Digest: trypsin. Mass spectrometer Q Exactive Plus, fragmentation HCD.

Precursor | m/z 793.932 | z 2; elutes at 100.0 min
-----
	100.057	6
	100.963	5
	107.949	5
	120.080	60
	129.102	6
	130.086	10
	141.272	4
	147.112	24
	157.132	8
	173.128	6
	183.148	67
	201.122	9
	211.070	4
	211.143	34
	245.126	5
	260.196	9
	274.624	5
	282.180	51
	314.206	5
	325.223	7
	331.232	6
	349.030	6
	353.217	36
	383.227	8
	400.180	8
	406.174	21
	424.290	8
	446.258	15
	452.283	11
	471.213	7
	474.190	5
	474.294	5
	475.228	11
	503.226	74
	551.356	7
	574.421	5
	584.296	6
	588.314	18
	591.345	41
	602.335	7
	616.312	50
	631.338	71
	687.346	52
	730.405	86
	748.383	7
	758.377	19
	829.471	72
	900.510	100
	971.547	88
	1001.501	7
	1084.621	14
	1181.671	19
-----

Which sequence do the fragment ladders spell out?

Precursor m/z 793.932, charge 2+, neutral mass 1585.849 Da.

Reading the y ions from the C-terminus, with water plus a proton (19.018) as the start:
y1 147.112: +128.094 = K
y2 260.196: +113.084 = L/I
y3 331.232: +71.036 = A
y4 446.258: +115.026 = D
y6 631.338: +185.080 = possibly A + N, or G + Q
y7 730.405: +99.067 = V
y8 829.471: +99.066 = V
y9 900.510: +71.039 = A
y10 971.547: +71.037 = A
y11 1084.621: +113.074 = L/I
y12 1181.671: +97.050 = P
From the last y ion to the intact peptide (MH+): 405.19 = a gap of unknown composition

b ions, from the N-terminus, starting at a proton (1.007):
b(n) 406.174: +405.167 = a gap of unknown composition
b(n) 503.226: +97.052 = P
b(n) 616.312: +113.086 = L/I
b(n) 687.346: +71.034 = A
b(n) 758.377: +71.031 = A

The steps fix [405.167]PLAAVV[185.080]DALK, where a mass stands for residues that they leave open. Leu and Ile weigh the same, so both are written L.

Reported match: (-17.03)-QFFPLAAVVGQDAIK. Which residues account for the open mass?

405.167 Da is (-17.03)-QFF, whose residues add up to 405.169.
185.080 Da is GQ, whose residues add up to 185.080.
Whole peptide: calculated 1585.850 Da, measured 1585.849.

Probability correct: 99%
Annotation: 900.510 -> y9, 971.547 -> y10, 730.405 -> y7, 503.226 -> b4, 829.471 -> y8, 631.338 -> y6, 183.148 -> int. PL-CO, 120.080 -> Imm-F, 687.346 -> b6, 282.180 -> int. PLA, 616.312 -> b5, 591.345 -> y12^2, 353.217 -> int. PLAA, 211.143 -> int. PL, 147.112 -> y1, 406.174 -> b3, 758.377 -> b7, 1181.671 -> y12, 588.314 -> a5, 446.258 -> y4, 1084.621 -> y11, 475.228 -> a4, 452.283 -> int. PLAAV, 130.086 -> y1-NH3, 260.196 -> y2, 400.180 -> int. VGQD, 551.356 -> int. PLAAVV, 129.102 -> y1-H2O, 331.232 -> y3, 314.206 -> y3-NH3, 245.126 -> int. FP